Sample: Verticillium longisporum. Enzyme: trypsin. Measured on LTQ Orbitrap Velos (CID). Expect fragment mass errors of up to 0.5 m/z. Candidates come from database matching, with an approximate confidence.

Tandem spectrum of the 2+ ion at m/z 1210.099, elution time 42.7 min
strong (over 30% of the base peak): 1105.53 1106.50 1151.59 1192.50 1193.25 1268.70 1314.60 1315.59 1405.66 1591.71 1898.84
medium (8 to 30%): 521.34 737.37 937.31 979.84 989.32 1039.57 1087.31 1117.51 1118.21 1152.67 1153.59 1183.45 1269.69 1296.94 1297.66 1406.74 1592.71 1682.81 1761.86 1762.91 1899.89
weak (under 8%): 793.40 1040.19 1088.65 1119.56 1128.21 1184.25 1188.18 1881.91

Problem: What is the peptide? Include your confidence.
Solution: NAGVTSQGLWHYPASITDTATTK
Estimated confidence: very strong, 99%
Runners-up: n/a

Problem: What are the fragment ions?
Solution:
ion	m/z
y(5)	521.34
y(7)	737.37
y(11)	1105.53
y(12)	1268.70
y(13)	1405.66
y(14)	1591.71
y(16)	1761.86
y(18)^2+	989.32
y(19)^2+	1039.57
y(21)^2+	1117.51
b(11)	1151.59
b(12)	1314.60
b(16)	1682.81
b(18)	1898.84
y(11)-17	1088.65
b(12)-17	1297.66
b(18)-17	1881.91
b(22)-18^2+	1128.21
y(11) 13C	1106.50
b(11) 13C	1152.67
y(12) 13C	1269.69
b(12) 13C	1315.59
y(13) 13C	1406.74
y(14) 13C	1592.71
y(16) 13C	1762.91
b(18) 13C	1899.89

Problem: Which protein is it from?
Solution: Extracellular serine-rich protein (BN1708_008869, A0A0G4N8T0), residues 221 to 243; the same sequence is also encoded elsewhere (other genes: 3).

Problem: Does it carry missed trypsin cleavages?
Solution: There are none.